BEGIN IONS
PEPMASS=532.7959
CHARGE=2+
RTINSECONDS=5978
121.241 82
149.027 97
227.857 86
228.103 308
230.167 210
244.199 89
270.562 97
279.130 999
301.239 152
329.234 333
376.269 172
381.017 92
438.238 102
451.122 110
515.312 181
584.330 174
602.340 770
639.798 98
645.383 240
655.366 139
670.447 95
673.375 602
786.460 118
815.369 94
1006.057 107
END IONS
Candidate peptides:
1. (tmt)-VWSALPY: almost certain
Modifications: a TMT 6/10/11-plex tag on the N-terminus
Monoisotopic mass: 1063.5905 Da
Error: -12.5 ppm
Intensity explained: 71%
Bond coverage: 5 of 6
Residues the ladder does not order: P6-Y7
Peak assignments: 279.130 = y2, 329.234 = b1, 515.312 = b2, 602.340 = b3, 673.375 = b4, 786.460 = b5, 584.330 = b3-18, 655.366 = b4-18, 301.239 = a1, 645.383 = a4, 230.167 = cleaved tag

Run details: Sample from Mus musculus. Conditions of this sample: run type: fraction series; material: striatum; mixed conditions: vehicle + L-dopa and sitagliptin + L-dopa; fraction: fraction 09. Digested with trypsin. Mass spectrometer: Orbitrap Exploris 240. Fragmentation method: HCD.